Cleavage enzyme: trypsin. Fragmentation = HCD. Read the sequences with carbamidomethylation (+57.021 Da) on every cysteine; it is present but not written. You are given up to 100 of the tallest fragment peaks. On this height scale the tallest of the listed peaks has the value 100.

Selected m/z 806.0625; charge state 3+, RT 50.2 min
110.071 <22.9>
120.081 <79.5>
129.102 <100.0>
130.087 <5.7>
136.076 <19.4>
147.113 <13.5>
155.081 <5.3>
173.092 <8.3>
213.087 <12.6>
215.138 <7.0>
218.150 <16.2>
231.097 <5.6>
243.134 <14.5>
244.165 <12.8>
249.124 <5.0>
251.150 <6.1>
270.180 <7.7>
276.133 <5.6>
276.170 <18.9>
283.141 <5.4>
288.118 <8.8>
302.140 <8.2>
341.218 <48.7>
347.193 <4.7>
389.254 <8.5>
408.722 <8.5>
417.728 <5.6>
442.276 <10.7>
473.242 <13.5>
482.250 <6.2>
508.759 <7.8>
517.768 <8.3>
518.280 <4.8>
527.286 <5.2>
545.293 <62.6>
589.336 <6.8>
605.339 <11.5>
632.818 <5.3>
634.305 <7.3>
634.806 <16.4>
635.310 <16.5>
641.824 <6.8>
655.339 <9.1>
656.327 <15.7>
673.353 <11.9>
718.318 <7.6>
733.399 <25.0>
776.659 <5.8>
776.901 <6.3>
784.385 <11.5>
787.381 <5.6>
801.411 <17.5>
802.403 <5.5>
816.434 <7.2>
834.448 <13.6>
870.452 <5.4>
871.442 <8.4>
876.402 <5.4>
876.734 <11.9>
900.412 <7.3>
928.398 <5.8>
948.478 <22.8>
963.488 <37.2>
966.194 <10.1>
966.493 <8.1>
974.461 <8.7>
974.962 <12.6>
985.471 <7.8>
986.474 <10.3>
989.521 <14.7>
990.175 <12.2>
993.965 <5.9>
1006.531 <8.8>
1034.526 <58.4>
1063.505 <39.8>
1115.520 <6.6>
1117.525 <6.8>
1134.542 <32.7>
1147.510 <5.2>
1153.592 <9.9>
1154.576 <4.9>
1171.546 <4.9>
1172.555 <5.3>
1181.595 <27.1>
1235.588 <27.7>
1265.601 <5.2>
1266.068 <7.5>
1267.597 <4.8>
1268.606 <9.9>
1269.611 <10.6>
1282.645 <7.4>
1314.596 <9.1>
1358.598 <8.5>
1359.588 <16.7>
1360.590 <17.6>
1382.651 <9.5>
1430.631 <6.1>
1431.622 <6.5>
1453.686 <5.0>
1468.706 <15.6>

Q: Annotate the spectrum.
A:
- y1+, 147.113
- y2+, 218.150
- y3+, 347.193
- y5+, 545.293
- y6+, 673.353
- y7+, 801.411
- y8+, 948.478
- y9+, 1063.505
- y10+, 1134.542
- y11+, 1235.588
- y12+, 1382.651
- y13+, 1453.686
- b4+, 442.276
- b5+, 605.339
- b6+, 733.399
- b7+, 834.448
- b7++, 417.728
- b8+, 963.488
- b8++, 482.250
- b9+, 1034.526
- b9++, 517.768
- b10+, 1181.595
- b11+, 1282.645
- b11++, 641.824
- b13+, 1468.706
- y1-H2O+, 129.102
- y1-NH3+, 130.087
- y5-H2O+, 527.286
- y6-H2O+, 655.339
- y6-NH3+, 656.327
- y7-NH3+, 784.385
- y10-NH3+, 1117.525
- b7-H2O+, 816.434
- b7-H2O++, 408.722
- b8-H2O++, 473.242
- b9-H2O++, 508.759
- b11-H2O++, 632.818
- a9+, 1006.531
- a10+, 1153.592
- TA-H2O internal, 155.081
- TA internal, 173.092
- TE-H2O internal, 213.087
- TE internal, 231.097
- FT internal, 249.124
- FQ internal, 276.133
- TAD internal, 288.118
- imm(F), 120.081
- imm(Y), 136.076

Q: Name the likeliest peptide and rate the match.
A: TRALYQTEAFTADFQQPTEAK - 0.99

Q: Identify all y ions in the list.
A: y1, y2, y3, y5, y6, y7, y8, y9, y10, y11, y12 and y13.